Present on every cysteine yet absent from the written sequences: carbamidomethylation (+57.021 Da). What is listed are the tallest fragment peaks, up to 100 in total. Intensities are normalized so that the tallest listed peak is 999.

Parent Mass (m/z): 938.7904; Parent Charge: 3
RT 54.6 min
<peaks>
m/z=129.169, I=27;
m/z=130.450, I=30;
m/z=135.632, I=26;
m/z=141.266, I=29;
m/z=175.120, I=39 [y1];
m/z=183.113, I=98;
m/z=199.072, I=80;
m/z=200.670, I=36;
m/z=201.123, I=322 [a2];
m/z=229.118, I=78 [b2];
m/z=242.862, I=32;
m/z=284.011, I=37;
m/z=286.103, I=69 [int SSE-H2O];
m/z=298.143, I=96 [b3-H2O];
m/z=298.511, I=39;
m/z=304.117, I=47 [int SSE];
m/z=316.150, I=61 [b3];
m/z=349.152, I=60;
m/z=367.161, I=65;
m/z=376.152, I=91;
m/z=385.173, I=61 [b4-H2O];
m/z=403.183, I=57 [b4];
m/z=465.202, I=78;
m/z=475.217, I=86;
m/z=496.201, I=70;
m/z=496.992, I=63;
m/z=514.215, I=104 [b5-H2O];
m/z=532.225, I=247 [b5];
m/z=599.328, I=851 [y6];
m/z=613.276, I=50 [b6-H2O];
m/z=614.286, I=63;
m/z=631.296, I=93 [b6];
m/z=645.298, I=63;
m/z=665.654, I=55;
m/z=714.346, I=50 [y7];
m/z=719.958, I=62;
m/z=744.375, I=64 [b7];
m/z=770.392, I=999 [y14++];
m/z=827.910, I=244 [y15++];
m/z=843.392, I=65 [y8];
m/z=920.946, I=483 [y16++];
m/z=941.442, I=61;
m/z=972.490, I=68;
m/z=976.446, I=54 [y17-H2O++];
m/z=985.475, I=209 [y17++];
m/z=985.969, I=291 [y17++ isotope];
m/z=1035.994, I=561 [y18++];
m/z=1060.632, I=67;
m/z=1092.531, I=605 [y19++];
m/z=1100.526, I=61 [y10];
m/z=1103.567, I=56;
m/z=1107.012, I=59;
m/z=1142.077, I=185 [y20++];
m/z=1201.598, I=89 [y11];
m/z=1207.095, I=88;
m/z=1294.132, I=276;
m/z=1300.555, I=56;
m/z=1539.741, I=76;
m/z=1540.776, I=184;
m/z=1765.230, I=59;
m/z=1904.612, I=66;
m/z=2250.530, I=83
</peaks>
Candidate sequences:
#1 EVSSEVLTEWDPLQTEKEDPAGQAR, 99%
Mods: none
Molecular formula: C120H188N32O46
Monoisotopic mass: 2813.3355 Da
Precursor error: +4.9 ppm
Matched intensity: 72%
Bond coverage: 16 of 24

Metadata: Organism(s): Homo sapiens. Ion dissociation was performed by HCD.